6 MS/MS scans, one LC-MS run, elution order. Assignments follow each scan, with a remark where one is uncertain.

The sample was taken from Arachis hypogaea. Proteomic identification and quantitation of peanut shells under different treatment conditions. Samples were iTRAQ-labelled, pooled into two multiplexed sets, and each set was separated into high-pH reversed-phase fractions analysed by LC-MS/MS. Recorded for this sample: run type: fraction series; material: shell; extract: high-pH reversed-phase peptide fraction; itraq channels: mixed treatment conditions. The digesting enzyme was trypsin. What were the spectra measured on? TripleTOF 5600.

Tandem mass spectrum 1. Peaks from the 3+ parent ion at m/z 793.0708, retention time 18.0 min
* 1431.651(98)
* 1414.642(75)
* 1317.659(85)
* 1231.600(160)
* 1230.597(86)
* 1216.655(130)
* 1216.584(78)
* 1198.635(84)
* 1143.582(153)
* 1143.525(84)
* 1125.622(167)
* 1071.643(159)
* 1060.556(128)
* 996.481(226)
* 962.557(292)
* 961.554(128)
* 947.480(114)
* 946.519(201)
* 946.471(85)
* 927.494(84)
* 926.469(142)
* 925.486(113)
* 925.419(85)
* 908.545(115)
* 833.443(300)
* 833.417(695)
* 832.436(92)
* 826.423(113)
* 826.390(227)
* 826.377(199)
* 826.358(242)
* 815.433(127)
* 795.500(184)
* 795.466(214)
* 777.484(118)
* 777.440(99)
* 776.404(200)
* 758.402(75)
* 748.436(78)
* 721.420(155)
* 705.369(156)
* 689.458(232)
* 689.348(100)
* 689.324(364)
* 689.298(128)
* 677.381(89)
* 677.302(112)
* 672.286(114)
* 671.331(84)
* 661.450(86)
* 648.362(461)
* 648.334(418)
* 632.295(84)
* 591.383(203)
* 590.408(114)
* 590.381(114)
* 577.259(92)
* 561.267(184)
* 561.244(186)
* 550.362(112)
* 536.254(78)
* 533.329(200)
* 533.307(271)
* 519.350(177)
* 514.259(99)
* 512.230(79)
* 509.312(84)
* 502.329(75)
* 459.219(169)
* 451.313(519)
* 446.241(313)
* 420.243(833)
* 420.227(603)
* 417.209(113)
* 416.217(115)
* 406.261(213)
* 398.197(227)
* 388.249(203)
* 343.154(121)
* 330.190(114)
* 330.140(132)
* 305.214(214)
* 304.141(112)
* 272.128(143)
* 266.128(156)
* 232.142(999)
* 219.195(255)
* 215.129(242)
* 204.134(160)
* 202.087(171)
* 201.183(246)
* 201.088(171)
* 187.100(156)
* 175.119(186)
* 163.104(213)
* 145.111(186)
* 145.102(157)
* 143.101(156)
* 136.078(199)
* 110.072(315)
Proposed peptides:
1. (+304.21)-DIN(+0.98)GAGINSSFAVHQDVDGR [90%]
Precursor mass error: +12.3 ppm; Order taken from the database: S10-F11, A12-V13, V17-D18
Explained peaks:
- 110.072: imm(H)
- 175.119: y1
- 232.142: y2
- 272.128: y5-H2O++
- 305.214: cleaved tag
- 330.140: y3-NH3
- 420.243: b1
- 446.241: y4
- 533.329: b2
- 561.267: y5
- 648.362: b3
- 672.286: y6-NH3
- 677.381: a4
- 689.324: y6
- 705.369: b4
- 758.402: b5-H2O
- 776.404: b5
- 815.433: b6-H2O
- 826.377: y7
- 833.443: b6
- 946.519: b7
- 996.481: y9
- 1060.556: b8
- 1230.597: y11
- 1414.642: y13-NH3
- 1431.651: y13

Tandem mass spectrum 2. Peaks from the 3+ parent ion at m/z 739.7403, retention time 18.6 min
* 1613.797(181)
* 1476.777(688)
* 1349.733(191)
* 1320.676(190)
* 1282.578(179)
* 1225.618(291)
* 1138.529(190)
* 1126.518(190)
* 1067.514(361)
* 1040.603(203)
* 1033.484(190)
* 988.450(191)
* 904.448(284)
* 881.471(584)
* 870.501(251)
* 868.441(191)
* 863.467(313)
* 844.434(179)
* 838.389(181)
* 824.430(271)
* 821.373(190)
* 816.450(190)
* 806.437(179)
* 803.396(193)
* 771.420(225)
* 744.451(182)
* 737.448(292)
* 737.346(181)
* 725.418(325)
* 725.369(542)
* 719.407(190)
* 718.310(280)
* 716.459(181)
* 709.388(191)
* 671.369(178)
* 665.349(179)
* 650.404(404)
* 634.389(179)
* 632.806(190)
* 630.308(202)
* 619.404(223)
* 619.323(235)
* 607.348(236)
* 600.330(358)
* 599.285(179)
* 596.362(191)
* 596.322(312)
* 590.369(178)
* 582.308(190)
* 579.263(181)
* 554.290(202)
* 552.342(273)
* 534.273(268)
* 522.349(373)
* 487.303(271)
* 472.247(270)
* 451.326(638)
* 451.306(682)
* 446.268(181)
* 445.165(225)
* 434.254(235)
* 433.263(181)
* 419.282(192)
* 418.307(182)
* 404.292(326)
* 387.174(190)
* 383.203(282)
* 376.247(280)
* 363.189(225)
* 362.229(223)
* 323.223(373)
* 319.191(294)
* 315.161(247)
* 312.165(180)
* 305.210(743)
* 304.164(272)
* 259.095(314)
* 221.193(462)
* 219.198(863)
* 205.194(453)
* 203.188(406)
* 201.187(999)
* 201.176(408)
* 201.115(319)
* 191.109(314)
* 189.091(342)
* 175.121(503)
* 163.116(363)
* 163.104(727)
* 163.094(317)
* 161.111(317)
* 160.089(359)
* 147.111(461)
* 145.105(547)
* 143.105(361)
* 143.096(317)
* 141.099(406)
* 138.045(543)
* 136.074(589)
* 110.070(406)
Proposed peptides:
1. (+304.21)-AGYEVGADASGVVSGAAK(+304.21) [99%]
Precursor mass error: +4.2 ppm; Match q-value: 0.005; Protein: Uncharacterized protein (DS421_19g665770, A0A6B9VBK0); Order taken from the database: A7-D8, A9-S10, G11-V13, G15-A16
Explained peaks:
- 136.074: imm(Y)
- 305.210: cleaved tag
- 376.247: b1
- 433.263: b2
- 451.326: y1
- 522.349: y2
- 596.322: b3
- 650.404: y4
- 725.369: b4
- 737.448: y5
- 806.437: b5-H2O
- 824.430: b5
- 863.467: b6-H2O
- 881.471: b6
- 1067.514: b8
- 1225.618: b10

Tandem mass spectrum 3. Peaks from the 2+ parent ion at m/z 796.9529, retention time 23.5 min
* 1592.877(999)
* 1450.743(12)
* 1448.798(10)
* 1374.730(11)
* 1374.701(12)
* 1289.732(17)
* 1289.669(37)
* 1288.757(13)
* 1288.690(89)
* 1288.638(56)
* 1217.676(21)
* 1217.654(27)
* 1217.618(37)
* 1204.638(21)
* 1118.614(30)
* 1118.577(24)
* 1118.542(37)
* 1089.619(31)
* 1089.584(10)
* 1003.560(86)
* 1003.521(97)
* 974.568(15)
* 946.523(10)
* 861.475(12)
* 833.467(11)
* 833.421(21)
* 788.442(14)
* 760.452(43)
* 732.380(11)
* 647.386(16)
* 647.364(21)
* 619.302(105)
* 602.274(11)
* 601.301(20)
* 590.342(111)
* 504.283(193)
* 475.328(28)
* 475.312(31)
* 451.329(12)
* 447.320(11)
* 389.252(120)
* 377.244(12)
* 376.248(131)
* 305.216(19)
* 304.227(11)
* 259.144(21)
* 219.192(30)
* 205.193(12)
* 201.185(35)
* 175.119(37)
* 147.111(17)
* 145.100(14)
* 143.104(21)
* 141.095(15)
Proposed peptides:
1. (+304.21)-AVDGITLN(+0.98)DITR [90%]
Precursor mass error: +11.8 ppm; Order taken from the database: I10-T11
Explained peaks:
- 175.119: y1
- 259.144: y2-NH3
- 305.216: cleaved tag
- 376.248: b1
- 389.252: y3
- 447.320: a2
- 475.312: b2
- 504.283: y4
- 590.342: b3
- 601.301: y5-H2O
- 602.274: y5-NH3
- 619.302: y5
- 647.364: b4
- 732.380: y6
- 760.452: b5
- 788.442: p-NH3++
- 833.421: y7
- 946.523: y8
- 974.568: b7
- 1003.560: y9
- 1089.619: b8
- 1118.577: y10
- 1204.638: b9
- 1217.654: y11
- 1592.877: p

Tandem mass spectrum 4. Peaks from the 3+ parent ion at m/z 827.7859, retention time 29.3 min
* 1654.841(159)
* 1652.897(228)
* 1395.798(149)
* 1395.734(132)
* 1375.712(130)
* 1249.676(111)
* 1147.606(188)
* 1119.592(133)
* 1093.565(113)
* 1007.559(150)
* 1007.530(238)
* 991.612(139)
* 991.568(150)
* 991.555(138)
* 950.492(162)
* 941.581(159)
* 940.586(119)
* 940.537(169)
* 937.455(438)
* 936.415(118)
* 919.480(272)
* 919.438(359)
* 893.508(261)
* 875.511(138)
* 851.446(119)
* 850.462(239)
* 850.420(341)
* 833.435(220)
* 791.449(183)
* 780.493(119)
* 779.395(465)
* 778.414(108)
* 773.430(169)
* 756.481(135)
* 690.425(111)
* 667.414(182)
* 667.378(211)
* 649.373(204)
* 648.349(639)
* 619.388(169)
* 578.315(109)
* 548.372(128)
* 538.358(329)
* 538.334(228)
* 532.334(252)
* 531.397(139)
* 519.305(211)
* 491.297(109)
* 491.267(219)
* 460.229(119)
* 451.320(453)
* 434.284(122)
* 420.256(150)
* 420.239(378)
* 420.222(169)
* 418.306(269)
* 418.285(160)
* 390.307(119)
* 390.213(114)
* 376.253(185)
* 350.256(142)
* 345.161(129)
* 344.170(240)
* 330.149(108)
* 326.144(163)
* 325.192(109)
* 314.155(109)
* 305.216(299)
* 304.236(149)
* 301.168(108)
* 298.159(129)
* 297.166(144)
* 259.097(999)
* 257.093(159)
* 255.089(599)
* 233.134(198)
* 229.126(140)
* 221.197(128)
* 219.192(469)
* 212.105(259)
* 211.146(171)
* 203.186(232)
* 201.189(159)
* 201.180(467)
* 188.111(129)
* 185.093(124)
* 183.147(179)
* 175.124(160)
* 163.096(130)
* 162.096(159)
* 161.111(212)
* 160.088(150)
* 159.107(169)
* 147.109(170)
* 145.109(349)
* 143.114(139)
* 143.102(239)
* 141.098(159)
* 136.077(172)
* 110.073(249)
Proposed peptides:
1. (+304.21)-DVEMASPILDNPNLESK(+304.21) at M+1 [90%]
2. (+304.21)-DVEMASPILDN(+0.98)PNLESK(+304.21) [5%]
Deamidation and a 13C precursor both add about 1 Da.
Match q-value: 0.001; Order taken from the database: P7-I8, L9-D10, P12-E15
Explained peaks for the first candidate:
- 325.192: y3-H2O++
- 326.144: NPN internal
- 420.239: b1
- 434.284: y1-NH3
- 451.320: y1
- 519.305: b2
- 538.358: y2
- 648.349: b3
- 649.373: y3-H2O
- 667.378: y9++
- 779.395: b4
- 850.420: b5
- 919.438: b6-H2O
- 937.455: b6
- 991.568: y6
- 1147.606: b8
- 1375.712: b10

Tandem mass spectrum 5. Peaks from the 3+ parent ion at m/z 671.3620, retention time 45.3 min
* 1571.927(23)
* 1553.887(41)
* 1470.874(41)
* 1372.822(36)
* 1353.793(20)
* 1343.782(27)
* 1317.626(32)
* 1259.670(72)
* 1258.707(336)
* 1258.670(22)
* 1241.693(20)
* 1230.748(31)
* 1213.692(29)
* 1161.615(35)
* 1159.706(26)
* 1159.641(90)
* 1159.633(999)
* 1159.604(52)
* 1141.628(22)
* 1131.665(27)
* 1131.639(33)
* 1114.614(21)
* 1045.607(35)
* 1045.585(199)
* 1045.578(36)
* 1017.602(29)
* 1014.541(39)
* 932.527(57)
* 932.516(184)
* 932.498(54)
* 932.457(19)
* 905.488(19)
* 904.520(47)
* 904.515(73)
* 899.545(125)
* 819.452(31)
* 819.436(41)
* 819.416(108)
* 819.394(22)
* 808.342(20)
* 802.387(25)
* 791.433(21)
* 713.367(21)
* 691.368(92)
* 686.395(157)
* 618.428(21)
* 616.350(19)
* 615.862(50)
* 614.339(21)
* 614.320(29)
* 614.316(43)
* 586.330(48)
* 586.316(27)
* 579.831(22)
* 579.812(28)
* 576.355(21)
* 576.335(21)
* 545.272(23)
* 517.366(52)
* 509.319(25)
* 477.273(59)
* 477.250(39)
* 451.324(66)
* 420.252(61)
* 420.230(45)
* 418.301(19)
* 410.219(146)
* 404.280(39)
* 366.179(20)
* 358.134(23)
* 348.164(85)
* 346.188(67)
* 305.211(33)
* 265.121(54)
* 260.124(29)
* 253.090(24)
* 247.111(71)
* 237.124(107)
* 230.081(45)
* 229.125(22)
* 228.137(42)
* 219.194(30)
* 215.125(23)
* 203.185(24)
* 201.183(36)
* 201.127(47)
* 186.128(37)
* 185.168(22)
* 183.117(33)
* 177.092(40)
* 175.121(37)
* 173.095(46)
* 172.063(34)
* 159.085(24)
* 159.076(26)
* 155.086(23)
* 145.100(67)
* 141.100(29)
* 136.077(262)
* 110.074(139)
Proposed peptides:
1. (+304.21)-RDDQILNVLVTYTAS [99%]
Precursor mass error: -12.5 ppm; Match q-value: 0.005; Order taken from the database: R1-D2, Y12-S15
Explained peaks:
- 136.077: imm(Y)
- 159.076: y2-H2O
- 260.124: y3-H2O
- 305.211: cleaved tag
- 346.188: b3++
- 410.219: b4++
- 477.273: LVTY internal
- 576.335: b2
- 686.395: b9++
- 691.368: b3
- 791.433: a4
- 802.387: b4-NH3
- 819.436: b4
- 904.520: a5
- 932.516: b5
- 1017.602: a6
- 1045.585: b6
- 1131.639: a7
- 1141.628: b7-H2O
- 1159.641: b7
- 1241.693: b8-NH3
- 1258.707: b8
- 1353.793: b9-H2O
- 1470.874: b10
- 1553.887: b11-H2O
- 1571.927: b11

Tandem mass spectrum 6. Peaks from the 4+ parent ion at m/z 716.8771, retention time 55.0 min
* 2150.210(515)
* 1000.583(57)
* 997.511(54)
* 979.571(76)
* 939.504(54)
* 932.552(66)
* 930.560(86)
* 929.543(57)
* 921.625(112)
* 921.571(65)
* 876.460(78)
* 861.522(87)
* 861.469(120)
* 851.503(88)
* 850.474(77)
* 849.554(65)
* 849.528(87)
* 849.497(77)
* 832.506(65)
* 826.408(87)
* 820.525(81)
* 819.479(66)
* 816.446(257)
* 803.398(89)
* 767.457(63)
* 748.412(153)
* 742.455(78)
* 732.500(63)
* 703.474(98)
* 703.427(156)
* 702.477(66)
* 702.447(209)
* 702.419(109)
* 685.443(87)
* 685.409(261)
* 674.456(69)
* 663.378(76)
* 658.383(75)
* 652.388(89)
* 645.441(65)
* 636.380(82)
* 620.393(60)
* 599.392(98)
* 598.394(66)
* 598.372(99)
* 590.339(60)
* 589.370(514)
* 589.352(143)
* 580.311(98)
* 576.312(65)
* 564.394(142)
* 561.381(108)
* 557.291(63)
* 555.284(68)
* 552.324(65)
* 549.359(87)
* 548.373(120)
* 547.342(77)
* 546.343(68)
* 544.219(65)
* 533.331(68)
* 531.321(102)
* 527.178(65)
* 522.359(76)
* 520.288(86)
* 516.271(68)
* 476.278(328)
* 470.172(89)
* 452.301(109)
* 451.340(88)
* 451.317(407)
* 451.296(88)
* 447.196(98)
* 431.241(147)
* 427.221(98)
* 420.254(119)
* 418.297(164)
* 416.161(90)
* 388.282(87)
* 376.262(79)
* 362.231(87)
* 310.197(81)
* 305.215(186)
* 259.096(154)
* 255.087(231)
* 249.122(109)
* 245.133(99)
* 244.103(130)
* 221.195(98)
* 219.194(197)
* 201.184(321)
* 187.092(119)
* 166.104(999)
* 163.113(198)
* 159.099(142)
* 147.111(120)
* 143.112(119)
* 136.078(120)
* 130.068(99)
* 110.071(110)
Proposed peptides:
1. (+304.21)-GNLLFEQDQNWDVALMSFK(+304.21) at M+1 [60%]
2. (+304.21)-GNLLFEQDQN(+0.98)WDVALMSFK(+304.21) [25%]
3. (+304.21)-GNLLFEQ(+0.98)DQNWDVALMSFK(+304.21) [5%]
4. (+304.21)-GNLLFEQDQ(+0.98)NWDVALMSFK(+304.21) [5%]
Deamidation and a 13C precursor both add about 1 Da.
Explained peaks for the first candidate:
- 305.215: cleaved tag
- 362.231: b1
- 451.317: y1
- 476.278: b2
- 589.352: b3
- 598.394: y2
- 599.392: y2 iso1
- 685.409: y3
- 702.447: b4
- 816.446: y4
- 849.528: b5
- 929.543: y5
- 1000.583: y6